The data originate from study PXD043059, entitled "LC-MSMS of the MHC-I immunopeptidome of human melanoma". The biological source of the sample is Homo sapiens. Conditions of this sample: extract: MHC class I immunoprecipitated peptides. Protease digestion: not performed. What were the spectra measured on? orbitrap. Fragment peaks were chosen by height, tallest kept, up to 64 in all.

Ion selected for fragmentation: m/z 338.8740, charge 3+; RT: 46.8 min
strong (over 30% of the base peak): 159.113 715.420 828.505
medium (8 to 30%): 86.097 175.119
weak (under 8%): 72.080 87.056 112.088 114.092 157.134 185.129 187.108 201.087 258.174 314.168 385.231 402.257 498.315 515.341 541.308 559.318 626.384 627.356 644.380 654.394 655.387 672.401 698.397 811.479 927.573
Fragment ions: {"828.505": "y7", "159.113": "a2", "715.420": "y6", "86.097": "imm(L/I)", "175.119": "y1", "644.380": "y5", "698.397": "y6-NH3", "187.108": "b2", "258.174": "y4^2+", "72.080": "imm(V)", "185.129": "int(IA)", "627.356": "y5-NH3", "157.134": "int(IA-CO)", "927.573": "y8", "498.315": "y4-NH3", "112.088": "imm(R-NH3)", "314.168": "int(IAE)", "385.231": "y3-NH3", "811.479": "y7-NH3", "515.341": "y4", "402.257": "y3", "201.087": "int(AE)"}
Putative IDs: {"SVIAEIARR": 0.99}
Formula: C43H79N15O13
Theoretical neutral mass: 1013.5982 Da
Precursor error: +2.0 ppm
Cleavages seen: 7 of 8
Taxon: Homo sapiens
Observed mass: 1013.600 Da